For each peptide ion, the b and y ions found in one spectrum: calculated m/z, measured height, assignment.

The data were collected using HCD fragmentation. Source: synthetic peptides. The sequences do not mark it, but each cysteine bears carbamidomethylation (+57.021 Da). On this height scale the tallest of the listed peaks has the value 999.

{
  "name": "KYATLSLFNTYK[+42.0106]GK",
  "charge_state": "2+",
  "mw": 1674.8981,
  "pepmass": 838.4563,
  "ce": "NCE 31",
  "peaks": [[147.113, 306, "y1"], [204.134, 564, "y2"], [292.166, 145, "b2"], [363.203, 242, "b3"], [374.240, 999, "y3"], [464.250, 97, "b4"], [537.303, 435, "y4"], [577.334, 81, "b5"], [638.351, 193, "y5"], [664.366, 81, "b6"], [752.394, 370, "y6"], [774.409, 64, "y13(2+)"], [777.451, 129, "b7"], [899.462, 676, "y7"], [1012.546, 387, "y8"], [1099.578, 902, "y9"], [1212.662, 451, "y10"], [1313.710, 242, "y11"], [1384.747, 483, "y12"]]
}

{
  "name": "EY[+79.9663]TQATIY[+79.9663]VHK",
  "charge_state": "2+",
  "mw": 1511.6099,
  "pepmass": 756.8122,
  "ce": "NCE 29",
  "peaks": [[147.113, 50, "y1"], [284.172, 220, "y2"], [373.080, 230, "b2"], [383.240, 170, "y3"], [474.127, 140, "b3"], [570.776, 50, "y9(2+)"], [602.186, 50, "b4"], [626.270, 649, "y4"], [673.223, 130, "b5"], [739.354, 450, "y5"], [840.402, 999, "y6"], [911.439, 669, "y7"], [1140.545, 330, "y9"]]
}

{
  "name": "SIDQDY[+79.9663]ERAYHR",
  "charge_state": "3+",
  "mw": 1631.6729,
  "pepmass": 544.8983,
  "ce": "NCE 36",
  "peaks": [[175.119, 490, "y1"], [201.123, 210, "b2"], [312.178, 110, "y2"], [316.150, 40, "b3"], [351.693, 80, "y5(2+)"], [416.215, 60, "y6(2+)"], [475.241, 70, "y3"], [537.729, 320, "y7(2+)"], [546.278, 120, "y4"], [595.243, 170, "y8(2+)"], [659.272, 140, "y9(2+)"], [716.786, 999, "y10(2+)"], [773.328, 20, "y11(2+)"]]
}

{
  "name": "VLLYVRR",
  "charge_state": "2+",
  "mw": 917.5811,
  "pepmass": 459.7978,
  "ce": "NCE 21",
  "peaks": [[175.119, 979, "y1"], [213.160, 999, "b2"], [297.180, 110, "y4(2+)"], [326.244, 330, "b3"], [331.220, 100, "y2"], [353.722, 909, "y5(2+)"], [410.264, 340, "y6(2+)"], [430.288, 380, "y3"], [489.307, 90, "b4"], [593.352, 569, "y4"], [706.436, 619, "y5"], [744.477, 799, "b6"]]
}

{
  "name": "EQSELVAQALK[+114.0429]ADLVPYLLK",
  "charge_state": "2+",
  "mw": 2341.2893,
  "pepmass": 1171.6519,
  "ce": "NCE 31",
  "peaks": [[147.113, 30, "y1"], [258.108, 60, "b2"], [260.197, 70, "y2"], [345.140, 40, "b3"], [373.281, 90, "y3"], [474.183, 90, "b4"], [536.344, 30, "y4"], [587.267, 160, "b5"], [633.397, 999, "y5"], [686.336, 130, "b6"], [693.921, 20, "y11(2+)"], [732.465, 110, "y6"], [757.373, 90, "b7"], [828.988, 20, "y14(2+)"], [845.549, 90, "y7"], [878.522, 30, "y15(2+)"], [885.431, 60, "b8"], [935.064, 30, "y16(2+)"], [956.468, 120, "b9"], [960.576, 130, "y8"], [1031.614, 240, "y9"], [1043.101, 20, "y18(2+)"], [1069.552, 40, "b10"], [1273.751, 160, "y10"], [1311.690, 20, "b11"], [1386.836, 140, "y11"], [1457.873, 150, "y12"], [1585.931, 80, "y13"], [1656.968, 190, "y14"], [1709.907, 40, "b15"], [1756.037, 50, "y15"]]
}

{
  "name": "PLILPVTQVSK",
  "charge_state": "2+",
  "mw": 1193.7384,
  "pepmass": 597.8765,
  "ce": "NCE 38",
  "peaks": [[147.113, 20, "y1"], [211.144, 999, "b2"], [234.145, 60, "y2"], [324.228, 370, "b3"], [333.213, 60, "y3"], [379.724, 30, "y7(2+)"], [437.312, 40, "b4"], [461.272, 60, "y4"], [562.320, 170, "y5"], [661.388, 30, "y6"], [758.441, 470, "y7"], [871.525, 140, "y8"], [984.609, 70, "y9"], [1097.693, 20, "y10"]]
}